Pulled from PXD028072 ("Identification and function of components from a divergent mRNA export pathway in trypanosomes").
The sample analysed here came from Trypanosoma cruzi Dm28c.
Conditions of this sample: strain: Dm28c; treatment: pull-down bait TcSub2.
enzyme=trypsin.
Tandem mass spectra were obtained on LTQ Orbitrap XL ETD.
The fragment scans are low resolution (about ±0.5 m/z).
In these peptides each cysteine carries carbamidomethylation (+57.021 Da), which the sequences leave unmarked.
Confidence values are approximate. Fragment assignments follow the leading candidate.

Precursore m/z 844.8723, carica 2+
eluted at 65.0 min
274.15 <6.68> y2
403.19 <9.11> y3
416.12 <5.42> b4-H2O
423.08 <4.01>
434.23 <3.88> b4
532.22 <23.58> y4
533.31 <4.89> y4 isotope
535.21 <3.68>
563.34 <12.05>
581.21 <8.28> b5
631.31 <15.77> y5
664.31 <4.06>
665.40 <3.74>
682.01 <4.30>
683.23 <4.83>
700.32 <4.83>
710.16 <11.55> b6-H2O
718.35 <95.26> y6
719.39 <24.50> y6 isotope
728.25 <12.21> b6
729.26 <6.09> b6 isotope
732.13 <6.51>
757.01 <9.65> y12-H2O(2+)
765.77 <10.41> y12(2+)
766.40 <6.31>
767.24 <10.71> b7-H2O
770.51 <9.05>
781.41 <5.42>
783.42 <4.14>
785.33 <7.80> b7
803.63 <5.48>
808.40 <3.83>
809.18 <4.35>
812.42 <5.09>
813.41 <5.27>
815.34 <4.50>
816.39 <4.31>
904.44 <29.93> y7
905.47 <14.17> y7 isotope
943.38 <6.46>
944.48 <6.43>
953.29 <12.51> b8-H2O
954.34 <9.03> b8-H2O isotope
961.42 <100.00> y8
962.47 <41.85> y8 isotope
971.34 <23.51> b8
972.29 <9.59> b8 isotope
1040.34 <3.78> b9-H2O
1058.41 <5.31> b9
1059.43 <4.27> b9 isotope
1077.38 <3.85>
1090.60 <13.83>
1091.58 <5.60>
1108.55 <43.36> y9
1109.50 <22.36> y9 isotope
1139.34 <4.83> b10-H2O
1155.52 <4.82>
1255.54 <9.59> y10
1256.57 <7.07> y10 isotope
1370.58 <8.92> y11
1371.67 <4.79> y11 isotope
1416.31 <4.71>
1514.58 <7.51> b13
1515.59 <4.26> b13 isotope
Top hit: SACDFFGWSVEEVR - secure
Mods: only the fixed ones
Calculated monoisotopic mass: 1687.7301 Da
Error: -0.0 ppm
Cleavages seen: 12 of 13
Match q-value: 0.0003
Protein's organism: Trypanosoma cruzi
Order not shown by the fragments: S1-A2